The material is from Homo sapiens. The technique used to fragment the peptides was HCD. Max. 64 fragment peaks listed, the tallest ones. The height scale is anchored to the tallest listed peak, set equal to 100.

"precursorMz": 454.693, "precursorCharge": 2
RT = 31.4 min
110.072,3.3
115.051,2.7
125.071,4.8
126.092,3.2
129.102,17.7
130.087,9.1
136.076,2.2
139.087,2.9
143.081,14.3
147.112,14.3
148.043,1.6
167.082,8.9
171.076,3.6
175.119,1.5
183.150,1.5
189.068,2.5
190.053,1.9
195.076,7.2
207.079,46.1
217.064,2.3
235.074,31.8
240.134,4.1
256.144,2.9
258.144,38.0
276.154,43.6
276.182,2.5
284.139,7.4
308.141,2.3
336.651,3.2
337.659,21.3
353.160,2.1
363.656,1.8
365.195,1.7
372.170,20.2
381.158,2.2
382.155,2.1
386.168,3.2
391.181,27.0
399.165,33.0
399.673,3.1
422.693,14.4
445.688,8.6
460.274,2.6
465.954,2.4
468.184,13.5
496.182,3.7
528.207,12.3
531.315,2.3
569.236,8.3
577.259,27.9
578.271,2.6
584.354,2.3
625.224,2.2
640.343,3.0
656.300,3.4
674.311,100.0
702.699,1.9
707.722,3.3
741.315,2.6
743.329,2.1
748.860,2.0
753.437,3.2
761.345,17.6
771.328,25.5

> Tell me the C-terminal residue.
Lysine, K.

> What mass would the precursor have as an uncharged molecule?
Multiplying (m/z − 1.00728) by 2 gives a neutral mass of 907.371 Da.

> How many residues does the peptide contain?
7 residues.

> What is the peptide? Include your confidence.
M(+15.99)SPWDEK
ID confidence: firm
Also possible: none

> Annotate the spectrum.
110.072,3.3 none
115.051,2.7 none
125.071,4.8 none
126.092,3.2 none
129.102,17.7 y1-H2O
130.087,9.1 y1-NH3
136.076,2.2 none
139.087,2.9 none
143.081,14.3 none
147.112,14.3 y1
148.043,1.6 none
167.082,8.9 none
171.076,3.6 b2-CH4SO
175.119,1.5 none
183.150,1.5 none
189.068,2.5 none
190.053,1.9 none
195.076,7.2 none
207.079,46.1 a2
217.064,2.3 b2-H2O
235.074,31.8 b2
240.134,4.1 none
256.144,2.9 internal PW-CO
258.144,38.0 y2-H2O
276.154,43.6 y2
276.182,2.5 none
284.139,7.4 internal PW
308.141,2.3 none
336.651,3.2 none
337.659,21.3 y5++
353.160,2.1 none
363.656,1.8 none
365.195,1.7 none
372.170,20.2 y6-H2O++
381.158,2.2 none
382.155,2.1 none
386.168,3.2 none
391.181,27.0 y3
399.165,33.0 internal PWD
399.673,3.1 none
422.693,14.4 precursor-CH4SO++
445.688,8.6 precursor-H2O++
460.274,2.6 none
465.954,2.4 none
468.184,13.5 none
496.182,3.7 none
528.207,12.3 internal PWDE
531.315,2.3 none
569.236,8.3 b5-CH4SO
577.259,27.9 y4
578.271,2.6 none
584.354,2.3 none
625.224,2.2 none
640.343,3.0 none
656.300,3.4 y5-H2O
674.311,100.0 y5
702.699,1.9 none
707.722,3.3 none
741.315,2.6 none
743.329,2.1 y6-H2O
748.860,2.0 none
753.437,3.2 none
761.345,17.6 y6
771.328,25.5 none

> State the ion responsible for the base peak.
Assignment for m/z 674.311: y5, i.e. the last 5 residues (PWDEK), charge 1+.

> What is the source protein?
Serine/threonine-protein kinase ULK3 (ULK3, Q6PHR2), residues 164 to 170.

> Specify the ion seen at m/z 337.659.
The ion y5++ accounts for m/z 337.659: the last 5 residues (PWDEK), charge 2+.